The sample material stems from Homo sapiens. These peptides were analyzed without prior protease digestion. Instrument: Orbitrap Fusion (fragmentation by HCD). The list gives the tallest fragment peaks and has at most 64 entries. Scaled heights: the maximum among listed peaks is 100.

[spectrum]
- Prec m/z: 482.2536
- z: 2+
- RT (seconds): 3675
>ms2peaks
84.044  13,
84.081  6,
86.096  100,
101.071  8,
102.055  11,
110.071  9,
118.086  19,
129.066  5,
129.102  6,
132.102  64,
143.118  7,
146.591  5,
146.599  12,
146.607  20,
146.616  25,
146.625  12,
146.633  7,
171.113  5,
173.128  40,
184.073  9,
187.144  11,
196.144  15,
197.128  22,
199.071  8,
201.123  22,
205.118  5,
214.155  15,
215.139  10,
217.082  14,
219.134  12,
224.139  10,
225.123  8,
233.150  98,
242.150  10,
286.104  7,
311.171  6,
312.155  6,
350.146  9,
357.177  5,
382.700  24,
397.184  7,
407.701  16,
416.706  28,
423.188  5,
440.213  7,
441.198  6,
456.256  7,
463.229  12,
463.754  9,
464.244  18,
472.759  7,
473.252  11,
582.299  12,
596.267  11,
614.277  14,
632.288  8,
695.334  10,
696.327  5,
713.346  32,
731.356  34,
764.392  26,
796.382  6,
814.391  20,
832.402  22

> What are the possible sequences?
{"QLSESSVTL": 0.99}

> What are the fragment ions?
y_1: 132.102
y_2: 233.150
b_2: 242.150
b_6: 632.288
b_7: 731.356
b_8: 832.402
y_2-18: 215.139
b_2-18: 224.139
b_2-17: 225.123
b_3-18: 311.171
b_3-17: 312.155
b_4-18: 440.213
b_4-17: 441.198
b_6-18: 614.277
b_7-18: 713.346
b_8-18: 814.391
a_1: 101.071
a_2: 214.155
prec-18^2: 473.252
int LS-28: 173.128
int SE-18: 199.071
int LS: 201.123
int SE: 217.082
imm. E-18: 84.044
imm. L/I: 86.096
imm. E: 102.055

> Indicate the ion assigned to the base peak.
m/z 86.096 = imm. L/I; the immonium ion of leucine or isoleucine.